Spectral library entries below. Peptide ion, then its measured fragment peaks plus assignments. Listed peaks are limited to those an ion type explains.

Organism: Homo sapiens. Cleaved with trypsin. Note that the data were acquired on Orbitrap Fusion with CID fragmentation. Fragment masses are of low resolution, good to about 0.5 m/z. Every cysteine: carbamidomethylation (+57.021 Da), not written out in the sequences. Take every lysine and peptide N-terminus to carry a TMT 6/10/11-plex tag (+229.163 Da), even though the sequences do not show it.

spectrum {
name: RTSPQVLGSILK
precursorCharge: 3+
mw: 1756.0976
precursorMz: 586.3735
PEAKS
  376.30(48) = y1
  377.15(10) = y1 13C
  386.19(11) = b1
  400.33(43) = b5²⁺
  449.77(61) = b6²⁺
  489.35(100) = y2
  490.39(16) = y2 13C
  506.38(77) = b7²⁺
  535.02(56) = b8²⁺
  578.33(57) = b9²⁺
  580.59(41) = parent-H2O³⁺
  602.47(28) = y3
  626.04(29) = b10-H2O²⁺
  634.99(59) = b10²⁺
  689.48(23) = y4
  690.59(9) = y4 13C
  691.60(31) = b11²⁺
  746.47(49) = y5
  747.55(20) = y5 13C
  859.60(22) = y6
  860.65(9) = y6 13C
  898.57(10) = b6
}
Assignment confidence: very strong, 99%